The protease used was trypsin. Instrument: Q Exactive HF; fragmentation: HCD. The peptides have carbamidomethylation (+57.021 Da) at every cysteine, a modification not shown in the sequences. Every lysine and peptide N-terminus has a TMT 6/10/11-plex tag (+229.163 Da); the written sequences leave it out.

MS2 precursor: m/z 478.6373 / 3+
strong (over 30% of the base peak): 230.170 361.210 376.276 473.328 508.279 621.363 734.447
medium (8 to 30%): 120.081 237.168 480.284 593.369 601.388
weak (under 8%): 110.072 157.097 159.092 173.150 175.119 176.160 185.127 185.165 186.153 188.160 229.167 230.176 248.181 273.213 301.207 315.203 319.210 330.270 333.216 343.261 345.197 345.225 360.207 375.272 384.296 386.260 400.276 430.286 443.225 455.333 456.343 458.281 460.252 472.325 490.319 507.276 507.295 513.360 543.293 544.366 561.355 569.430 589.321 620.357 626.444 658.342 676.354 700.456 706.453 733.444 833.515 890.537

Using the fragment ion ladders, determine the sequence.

Precursor record: m/z 478.6373 | charge 3+ | neutral mass 1432.890 Da.

y series, read from the C-terminus, beginning at water plus a proton (19.018):
y1 376.276: +357.258 = K(+229.16)
y2 473.328: +97.052 = P
y3 544.366: +71.038 = A
y4 601.388: +57.022 = G
y5 700.456: +99.068 = V
Last y ion to whole peptide (MH+): 733.44 = perhaps K(+229.16) + M(+15.99), after taking off the terminal +229.16 (order unknown)

b-ion series, N-terminus onward, starting at 1.007 (a proton):
b1 361.210: +360.203 = M with the terminal +229.16
b2 508.279: +147.069 = F
b3 621.363: +113.084 = L/I
b4 734.447: +113.084 = L/I
b5 833.515: +99.068 = V
b6 890.537: +57.022 = G
What remains between the final b ion and the whole peptide (MH+, less water)? 525.35 = a gap, not read here

The sequence assigned to this spectrum is MFLLVGAPK, and its computed mass is 1432.888 Da. Note that the steps do not separate L from I.

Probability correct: 0.99
Fragment assignments: 120.081 is Imm-F, 157.097 is internal VG, 230.170 is whole tag, 237.168 is y2²⁺, 333.216 is a1, 361.210 is b1, 376.276 is y1, 473.328 is y2, 480.284 is a2, 508.279 is b2, 544.366 is y3, 593.369 is a3, 601.388 is y4, 621.363 is b3, 700.456 is y5, 706.453 is a4, 734.447 is b4, 833.515 is b5, 890.537 is b6